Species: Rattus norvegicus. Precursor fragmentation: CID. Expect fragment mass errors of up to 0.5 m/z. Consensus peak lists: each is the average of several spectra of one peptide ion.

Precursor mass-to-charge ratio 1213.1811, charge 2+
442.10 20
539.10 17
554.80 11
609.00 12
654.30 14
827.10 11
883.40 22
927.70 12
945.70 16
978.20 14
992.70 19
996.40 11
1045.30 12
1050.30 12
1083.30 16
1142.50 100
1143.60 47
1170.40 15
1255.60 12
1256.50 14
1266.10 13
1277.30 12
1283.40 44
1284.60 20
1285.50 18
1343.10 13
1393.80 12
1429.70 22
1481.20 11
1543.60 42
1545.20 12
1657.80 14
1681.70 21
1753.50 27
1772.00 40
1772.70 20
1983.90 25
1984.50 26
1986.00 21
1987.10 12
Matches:
1) KLSIPDNDLSSLPTSIASLVNLK	0.99
Formula: C107H185N27O36
Protein: Leucine-rich repeat-containing protein 7 (Lrrc7, P70587)
Position in protein: 73-95
Protein's organism: Rattus norvegicus
Peak annotations: 442.10: b4, 539.10: b5, 654.30: b6, 883.40: b8, 978.20: b9-H2O, 992.70: y19²⁺, 996.40: b9, 1045.30: y10, 1083.30: b10, 1142.50: y11, 1143.60: y11 isotope, 1170.40: b11, 1255.60: y12, 1283.40: b12, 1284.60: b12 isotope, 1429.70: y14, 1657.80: y16, 1681.70: b16, 1772.00: y17, 1983.90: y19